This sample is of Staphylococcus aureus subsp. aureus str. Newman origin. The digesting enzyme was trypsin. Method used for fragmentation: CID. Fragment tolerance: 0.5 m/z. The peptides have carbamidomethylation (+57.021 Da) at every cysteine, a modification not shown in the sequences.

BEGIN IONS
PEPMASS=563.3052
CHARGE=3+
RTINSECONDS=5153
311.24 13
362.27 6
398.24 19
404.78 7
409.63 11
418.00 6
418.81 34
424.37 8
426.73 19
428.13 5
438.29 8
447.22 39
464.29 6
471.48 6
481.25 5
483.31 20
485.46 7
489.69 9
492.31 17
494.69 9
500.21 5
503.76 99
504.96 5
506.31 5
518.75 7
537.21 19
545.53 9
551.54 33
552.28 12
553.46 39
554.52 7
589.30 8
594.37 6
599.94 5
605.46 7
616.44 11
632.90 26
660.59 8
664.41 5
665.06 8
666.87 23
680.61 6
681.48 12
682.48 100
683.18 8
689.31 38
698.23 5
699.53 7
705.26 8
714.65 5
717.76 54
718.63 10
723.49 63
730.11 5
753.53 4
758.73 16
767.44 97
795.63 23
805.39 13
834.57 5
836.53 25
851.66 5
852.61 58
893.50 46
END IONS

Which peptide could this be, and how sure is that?
1. R(+10)PNTDELGLEELGVK(+8), probability 99%

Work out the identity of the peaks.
[(311.24, "y3"), (424.37, "y4"), (553.46, "y5"), (682.48, "y6"), (795.63, "y7"), (398.24, "y7^2"), (852.61, "y8"), (426.73, "y8^2"), (483.31, "y9^2"), (605.46, "y11^2"), (594.37, "b5"), (723.49, "b6"), (362.27, "b6^2"), (836.53, "b7"), (418.81, "b7^2"), (893.50, "b8"), (447.22, "b8^2"), (503.76, "b9^2"), (632.90, "b11^2"), (689.31, "b12^2"), (717.76, "b13^2"), (767.44, "b14^2"), (834.57, "y8-18"), (438.29, "b8-18^2"), (758.73, "b14-18^2"), (554.52, "y5 M+1")]

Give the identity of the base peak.
You are looking at y6 at m/z 682.48, which corresponds to the last 6 residues (EELGVK), charge 1+.

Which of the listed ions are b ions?
b5, b6, b7, b8, b9, b11, b12, b13 and b14.

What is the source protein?
Dihydrolipoyl dehydrogenase (pdhD, P0A0E8), residues 275 to 289; the same sequence is also encoded elsewhere (other genes: 3).

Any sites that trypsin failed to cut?
No site was missed.